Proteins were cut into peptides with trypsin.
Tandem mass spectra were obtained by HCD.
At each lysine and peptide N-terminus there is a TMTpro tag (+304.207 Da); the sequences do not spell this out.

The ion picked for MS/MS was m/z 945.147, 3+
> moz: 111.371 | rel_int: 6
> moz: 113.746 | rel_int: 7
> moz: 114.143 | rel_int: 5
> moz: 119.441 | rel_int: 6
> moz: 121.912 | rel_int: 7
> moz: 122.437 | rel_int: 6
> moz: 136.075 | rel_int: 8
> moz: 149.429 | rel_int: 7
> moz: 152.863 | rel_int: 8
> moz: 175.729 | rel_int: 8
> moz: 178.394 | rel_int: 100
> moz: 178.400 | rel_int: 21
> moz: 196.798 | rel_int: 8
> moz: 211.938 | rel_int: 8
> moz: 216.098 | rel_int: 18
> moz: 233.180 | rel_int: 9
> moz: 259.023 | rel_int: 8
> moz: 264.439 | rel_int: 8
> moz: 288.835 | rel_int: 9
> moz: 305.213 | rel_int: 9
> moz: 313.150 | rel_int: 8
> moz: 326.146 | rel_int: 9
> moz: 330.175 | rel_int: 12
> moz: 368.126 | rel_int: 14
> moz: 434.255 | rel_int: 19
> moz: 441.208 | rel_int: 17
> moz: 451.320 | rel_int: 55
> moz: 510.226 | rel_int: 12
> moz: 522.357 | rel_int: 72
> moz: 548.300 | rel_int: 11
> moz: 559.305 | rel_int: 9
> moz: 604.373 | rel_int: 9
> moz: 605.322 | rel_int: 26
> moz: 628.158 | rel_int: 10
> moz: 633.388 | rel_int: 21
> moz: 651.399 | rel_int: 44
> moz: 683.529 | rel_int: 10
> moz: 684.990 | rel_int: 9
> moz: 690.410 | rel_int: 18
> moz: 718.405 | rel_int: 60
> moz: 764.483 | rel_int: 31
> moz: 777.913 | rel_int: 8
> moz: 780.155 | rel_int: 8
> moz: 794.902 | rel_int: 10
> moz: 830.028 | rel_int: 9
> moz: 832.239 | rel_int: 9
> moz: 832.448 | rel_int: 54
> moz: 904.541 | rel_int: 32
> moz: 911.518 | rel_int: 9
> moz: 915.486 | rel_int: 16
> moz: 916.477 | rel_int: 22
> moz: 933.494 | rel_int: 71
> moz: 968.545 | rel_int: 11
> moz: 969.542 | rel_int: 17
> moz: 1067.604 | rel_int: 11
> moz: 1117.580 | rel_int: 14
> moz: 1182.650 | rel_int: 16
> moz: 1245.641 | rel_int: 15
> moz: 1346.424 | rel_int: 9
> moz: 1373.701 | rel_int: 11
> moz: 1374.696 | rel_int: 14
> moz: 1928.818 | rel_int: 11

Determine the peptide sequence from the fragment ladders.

Precursor (3+) at m/z 945.147: neutral mass 2832.419 Da.

The y ions, taken from the C-terminus, build up from water plus a proton (19.018):
y1 451.320: +432.302 = K(+304.21)
y2 522.357: +71.037 = A
y3 651.399: +129.042 = E
y4 764.483: +113.084 = L/I
y5 911.518: +147.035 = M(+15.99)
y6 968.545: +57.027 = G
Subtracting the last y ion from MH+: 1864.88 = unidentified residues

b ladder from the N-terminus, baseline proton = 1.007:
b1 434.255: +433.248 = E with the terminal +304.21
b2 548.300: +114.045 = N
b3 605.322: +57.022 = G
b4 718.405: +113.083 = L/I
b5 832.448: +114.043 = N
b6 933.494: +101.046 = T
b8 1117.580: +184.086 = possibly P + S
b9 1245.641: +128.061 = Q
b10 1373.701: +128.060 = Q

Across the two ladders, b 1373.701 to the complement of y 968.545: 492.19 = unidentified residues

The steps fix ENGLNT(184.086 Da)QQ(492.19 Da)GM[Oxidation]LEAK, where a mass stands for residues that they leave open. Mass does not tell L from I, so L stands for either.

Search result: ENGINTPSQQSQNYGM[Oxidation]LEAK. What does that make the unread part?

184.086 Da is PS, whose residues add up to 184.085.
492.19 Da is SQNY, whose residues add up to 492.197.
Its calculated mass is 2832.421 Da, and the precursor gives 2832.419.

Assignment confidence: 99%
Annotation: 136.08 is imm. Y, 216.10 is int. NT, 305.21 is whole tag, 313.15 is int. NTP, 368.13 is int. YGM[Oxidation], 434.26 is b1, 441.21 is int. PSQQ, 451.32 is y1, 522.36 is y2, 548.30 is b2, 605.32 is b3, 633.39 is y3-H2O, 651.40 is y3, 690.41 is a4, 718.41 is b4, 764.48 is y4, 794.90 is y11++, 832.45 is b5, 904.54 is y6-CH4SO, 911.52 is y5, 915.49 is b6-H2O, 916.48 is b6-NH3, 933.49 is b6, 968.55 is y6, 1067.60 is y7-CH4SO, 1117.58 is b8, 1245.64 is b9, 1373.70 is b10, 1374.70 is b10 isotope